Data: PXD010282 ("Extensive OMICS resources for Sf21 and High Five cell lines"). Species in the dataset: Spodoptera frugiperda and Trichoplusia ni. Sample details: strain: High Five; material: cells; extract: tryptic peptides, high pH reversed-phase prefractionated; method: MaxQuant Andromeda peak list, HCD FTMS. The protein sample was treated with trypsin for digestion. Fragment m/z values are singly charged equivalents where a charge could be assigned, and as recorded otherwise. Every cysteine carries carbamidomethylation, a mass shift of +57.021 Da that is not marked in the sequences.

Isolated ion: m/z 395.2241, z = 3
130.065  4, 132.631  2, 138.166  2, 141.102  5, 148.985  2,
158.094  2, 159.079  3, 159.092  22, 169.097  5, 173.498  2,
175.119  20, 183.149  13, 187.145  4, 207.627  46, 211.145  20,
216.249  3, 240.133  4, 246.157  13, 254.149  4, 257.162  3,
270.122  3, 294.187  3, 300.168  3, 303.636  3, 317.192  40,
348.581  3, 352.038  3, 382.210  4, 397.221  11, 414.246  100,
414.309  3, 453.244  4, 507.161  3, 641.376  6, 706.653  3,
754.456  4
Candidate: AAWTLGGLPAAR
Estimated probability: 99%
Precursor error: -0.4 ppm; Matched intensity: 84%; Cleavages seen: 6 of 11; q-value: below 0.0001; Source protein: Uncharacterized protein LOC113493393 (LOC113493393, A0A7E5VFT7)
Peaks accounted for:
m/z 141.102: int. PA-28
m/z 158.094: y1-17
m/z 159.092: imm(W)
m/z 169.097: int. PA
m/z 175.119: y1
m/z 183.149: int. LP-28
m/z 207.627: y4^2
m/z 211.145: int. LP
m/z 240.133: int. PAA
m/z 246.157: y2
m/z 300.168: y3-17
m/z 317.192: y3
m/z 397.221: y4-17
m/z 414.246: y4
m/z 641.376: y7
m/z 754.456: y8